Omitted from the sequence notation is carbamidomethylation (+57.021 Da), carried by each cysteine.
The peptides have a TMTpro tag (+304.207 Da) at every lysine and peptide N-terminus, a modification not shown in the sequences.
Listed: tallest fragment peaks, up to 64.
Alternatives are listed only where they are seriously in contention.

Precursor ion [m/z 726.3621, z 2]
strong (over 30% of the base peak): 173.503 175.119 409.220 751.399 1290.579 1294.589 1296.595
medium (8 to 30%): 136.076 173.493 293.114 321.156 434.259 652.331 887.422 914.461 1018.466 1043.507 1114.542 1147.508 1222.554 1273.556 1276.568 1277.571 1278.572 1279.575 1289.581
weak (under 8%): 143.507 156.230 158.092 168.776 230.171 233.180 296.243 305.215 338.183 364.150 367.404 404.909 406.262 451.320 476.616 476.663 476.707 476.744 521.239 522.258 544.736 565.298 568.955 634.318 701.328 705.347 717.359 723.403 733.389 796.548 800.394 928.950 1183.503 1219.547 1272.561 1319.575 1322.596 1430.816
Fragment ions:
- 136.076: immonium Y
- 158.092: y1-NH3
- 175.119: y1
- 305.215: intact tag
- 321.156: y2-NH3
- 338.183: y2
- 364.150: YEA internal
- 406.262: a1
- 409.220: y3
- 434.259: b1
- 521.239: y4-NH3
- 565.298: b2
- 634.318: b3-H2O
- 652.331: b3
- 701.328: y5
- 717.359: precursor-H2O++
- 723.403: a4
- 733.389: b4-H2O
- 751.399: b4
- 800.394: y6
- 887.422: y7
- 914.461: b5
- 1018.466: y8
- 1043.507: b6
- 1114.542: b7
Candidate sequences:
1. EMSVYEAYR | very strong, 99%
Elemental formula: C58[13C]7H99N13[15N]2O20S
Explained intensity: 37%
Bond coverage: 8 of 8
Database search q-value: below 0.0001
Precursor neutral mass: 1450.710 Da
Order not shown by the fragments: none

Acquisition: Taxon: Mus musculus. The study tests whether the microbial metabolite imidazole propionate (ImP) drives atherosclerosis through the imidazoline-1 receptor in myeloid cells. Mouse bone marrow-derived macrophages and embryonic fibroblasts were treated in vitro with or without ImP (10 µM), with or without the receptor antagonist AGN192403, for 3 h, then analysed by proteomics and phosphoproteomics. Protease: trypsin. Spectra were acquired by HCD fragmentation; the instrument was Orbitrap Fusion.